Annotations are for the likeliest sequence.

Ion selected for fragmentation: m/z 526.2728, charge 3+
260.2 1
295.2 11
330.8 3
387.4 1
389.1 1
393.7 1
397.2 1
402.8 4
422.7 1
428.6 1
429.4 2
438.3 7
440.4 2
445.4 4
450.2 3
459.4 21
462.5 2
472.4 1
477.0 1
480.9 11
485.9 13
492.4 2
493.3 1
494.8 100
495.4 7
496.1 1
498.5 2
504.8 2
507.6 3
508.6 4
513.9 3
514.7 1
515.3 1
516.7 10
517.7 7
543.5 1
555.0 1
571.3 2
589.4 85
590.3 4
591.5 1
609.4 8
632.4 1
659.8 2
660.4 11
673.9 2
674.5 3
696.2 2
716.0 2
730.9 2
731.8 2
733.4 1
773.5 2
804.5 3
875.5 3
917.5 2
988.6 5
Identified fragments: 492.4 [y4+] | 589.4 [y5+ +P] | 295.2 [y5++] | 660.4 [y6+ +A] | 330.8 [y6++] | 804.5 [b7+] | 402.8 [b7++] | 917.5 [b8+ +L] | 459.4 [b8++] | 988.6 [b9+ +A] | 494.8 [b9++] | 513.9 [y10-H2O++] | 485.9 [b9-H2O++] | 590.3 [y5+ isotope]
Proposed sequence: M[Oxidation]QKEVTALAPPTM[Oxidation]K
Conf.: 99%
Lower-ranked matches: n/a
Formula: C67H117N17O22S2 | Calculated monoisotopic mass: 1575.8001 Da | Share of listed intensity explained: 70% | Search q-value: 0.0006 | Order not fixed by the main ion series: M1-A7, P11-K14

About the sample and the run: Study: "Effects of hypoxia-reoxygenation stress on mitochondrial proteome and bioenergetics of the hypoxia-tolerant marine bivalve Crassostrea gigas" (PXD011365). In terms of species, the sample is from Magallana gigas. Sample details: material: gill mitochondria. The digesting enzyme was trypsin. The peptide ions were fragmented by CID. Fragments were measured at unit resolution, so match them within 0.5 m/z.